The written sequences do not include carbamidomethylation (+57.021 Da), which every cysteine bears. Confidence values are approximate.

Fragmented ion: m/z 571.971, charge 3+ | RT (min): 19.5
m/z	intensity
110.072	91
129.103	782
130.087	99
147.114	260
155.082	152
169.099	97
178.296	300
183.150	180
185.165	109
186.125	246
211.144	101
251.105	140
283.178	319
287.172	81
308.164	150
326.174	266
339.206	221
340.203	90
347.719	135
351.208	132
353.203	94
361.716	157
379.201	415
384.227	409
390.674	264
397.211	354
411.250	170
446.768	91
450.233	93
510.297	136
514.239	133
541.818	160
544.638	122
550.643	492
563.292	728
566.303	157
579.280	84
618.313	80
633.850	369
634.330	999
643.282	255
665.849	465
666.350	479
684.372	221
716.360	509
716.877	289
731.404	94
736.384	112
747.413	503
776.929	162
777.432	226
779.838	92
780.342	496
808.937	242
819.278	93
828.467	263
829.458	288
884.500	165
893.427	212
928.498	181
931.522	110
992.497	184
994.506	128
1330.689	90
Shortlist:
* PGKTPIQVLHEYGM[Oxidation]K (almost certain)
Modifications: oxidation on M14 | Monoisotopic mass: 1712.8920 Da | Backbone bonds with an ion: 10 of 14 | From protein: Interferon-inducible double-stranded RNA-dependent protein kinase activator A (PRKRA, O75569) | Taxon: Homo sapiens | Order taken from the database: P5-Q7, Y12-M14
Explained peaks: y1 (147.114), y4 (514.239), y5 (643.282), y6 (780.342), y6(2+) (390.674), y7 (893.427), y8 (992.497), y11 (1330.689), y11(2+) (665.849), y14(2+) (808.937), b2 (155.082), b3 (283.178), b4 (384.227), b7(2+) (361.716), b8(2+) (411.250), y1-H2O (129.103), y1-NH3 (130.087), y3-CH4SO (287.172), y5-CH4SO (579.280), y8-CH4SO (928.498), y11-CH4SO(2+) (633.850), y14-CH4SO(2+) (776.929), b7-NH3(2+) (353.203), precursor-CH4SO(3+) (550.643), precursor-NH3(3+) (566.303), internal-PIQ (339.206), H immonium (110.072), y11(2+) iso1 (666.350), y14-CH4SO(2+) iso1 (777.432)

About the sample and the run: Species of origin: Homo sapiens. Protease: trypsin. What were the spectra measured on? Orbitrap Fusion Lumos.